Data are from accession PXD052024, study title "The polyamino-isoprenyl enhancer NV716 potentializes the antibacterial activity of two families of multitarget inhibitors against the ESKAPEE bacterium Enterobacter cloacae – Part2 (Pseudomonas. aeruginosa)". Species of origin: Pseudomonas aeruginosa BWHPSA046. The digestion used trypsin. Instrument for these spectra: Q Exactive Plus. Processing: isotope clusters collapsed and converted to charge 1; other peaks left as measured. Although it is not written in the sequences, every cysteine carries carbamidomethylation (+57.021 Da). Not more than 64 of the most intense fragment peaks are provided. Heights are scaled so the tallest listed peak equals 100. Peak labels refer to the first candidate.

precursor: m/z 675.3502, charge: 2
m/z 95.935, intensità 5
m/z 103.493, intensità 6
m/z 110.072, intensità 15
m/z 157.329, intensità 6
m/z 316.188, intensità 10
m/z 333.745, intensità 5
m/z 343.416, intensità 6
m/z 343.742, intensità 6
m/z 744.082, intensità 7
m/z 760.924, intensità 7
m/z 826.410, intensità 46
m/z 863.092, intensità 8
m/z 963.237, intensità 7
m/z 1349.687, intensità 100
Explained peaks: 110.072 immonium H | 316.188 b3 | 826.410 y8 | 1349.687 precursor
Putative peptide: TTIAHPATTSHGR
Probability correct: 0.60
Neutral mass: 1348.686 Da